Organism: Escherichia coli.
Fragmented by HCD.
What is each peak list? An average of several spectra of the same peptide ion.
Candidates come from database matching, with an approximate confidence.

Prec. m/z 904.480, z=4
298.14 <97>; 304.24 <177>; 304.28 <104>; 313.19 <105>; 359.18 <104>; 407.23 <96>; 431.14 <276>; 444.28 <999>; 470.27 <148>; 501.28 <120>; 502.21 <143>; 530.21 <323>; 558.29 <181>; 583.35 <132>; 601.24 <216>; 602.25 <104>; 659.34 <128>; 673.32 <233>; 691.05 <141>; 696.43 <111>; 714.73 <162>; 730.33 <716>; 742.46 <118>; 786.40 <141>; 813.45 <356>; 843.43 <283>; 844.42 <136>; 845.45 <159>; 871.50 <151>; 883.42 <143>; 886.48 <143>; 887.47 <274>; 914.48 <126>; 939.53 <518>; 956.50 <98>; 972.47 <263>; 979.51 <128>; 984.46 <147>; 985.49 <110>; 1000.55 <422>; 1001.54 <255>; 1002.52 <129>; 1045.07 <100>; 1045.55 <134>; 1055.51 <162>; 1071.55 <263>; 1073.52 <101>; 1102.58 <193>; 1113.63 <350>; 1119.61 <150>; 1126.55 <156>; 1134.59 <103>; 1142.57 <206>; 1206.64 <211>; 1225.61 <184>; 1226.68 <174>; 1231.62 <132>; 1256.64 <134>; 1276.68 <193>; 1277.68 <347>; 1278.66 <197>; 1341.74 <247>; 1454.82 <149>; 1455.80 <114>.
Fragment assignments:
501.28 y4
558.29 y5
673.32 y6
730.33 y7
843.43 y8
972.47 y9
1071.55 y10
1142.57 y11
313.19 b4
845.45 b16²⁺
1045.07 b20²⁺
956.50 b10-H2O
844.42 y8 13C
Match: IAAGTQTMTVYKPITLLANTAAEIAVELGN(+0.98)GQEPK
Assignment confidence: 0.90
Elemental formula: C159H264N40O53S
Calculated mass: 3613.8913 Da
Intensity explained: 22%
Bonds covered: 11 of 34
Taxon: Escherichia coli